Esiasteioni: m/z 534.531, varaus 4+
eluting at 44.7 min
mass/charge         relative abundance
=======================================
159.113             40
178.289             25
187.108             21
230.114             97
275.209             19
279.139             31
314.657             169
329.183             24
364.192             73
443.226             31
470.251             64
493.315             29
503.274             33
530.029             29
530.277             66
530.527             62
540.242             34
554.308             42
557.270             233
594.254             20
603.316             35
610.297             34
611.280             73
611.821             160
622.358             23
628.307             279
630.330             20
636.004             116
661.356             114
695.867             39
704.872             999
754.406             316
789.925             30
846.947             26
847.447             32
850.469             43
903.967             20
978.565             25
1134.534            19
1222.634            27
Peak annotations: 159.113 [internal VS-CO] | 187.108 [internal VS] | 230.114 [b2] | 275.209 [y2] | 329.183 [b3] | 443.226 [b4] | 470.251 [y12(3+)] | 493.315 [y4] | 503.274 [y13(3+)] | 530.029 [precursor-H2O(4+)] | 530.277 [precursor-NH3(4+)] | 530.527 [precursor-NH3(4+) isotope] | 540.242 [b5-NH3] | 554.308 [y9(2+)] | 557.270 [b5] | 610.297 [b6-H2O] | 611.280 [b6-NH3] | 611.821 [y10(2+)] | 622.358 [y5] | 628.307 [b6] | 636.004 [y17(3+)] | 661.356 [y11(2+)] | 695.867 [y12-H2O(2+)] | 704.872 [y12(2+)] | 754.406 [y13(2+)] | 789.925 [y14(2+)] | 846.947 [y15(2+)] | 847.447 [y15(2+) isotope] | 850.469 [y7] | 903.967 [y16(2+)] | 978.565 [y8] | 1222.634 [y10]
Possible peptides:
- TQVNNAVSVDEKDIEAFKK 99%
Modifications: none | Chemical formula: C92H151N25O33 | Calculated mass: 2134.0906 Da | Share of listed intensity explained: 89% | Bond coverage: 14 of 18 | From protein: PTS system mannose-specific EIIAB component (manX, P69799) | Species: Escherichia coli | Neutral mass: 2134.095 Da

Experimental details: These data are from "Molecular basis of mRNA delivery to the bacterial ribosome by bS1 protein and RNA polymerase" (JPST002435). Organism: Escherichia coli. Sample conditions: fraction: peptide SEC fraction 9. Digestion was done with trypsin. MS/MS on Orbitrap Fusion Lumos, fragmentation by HCD.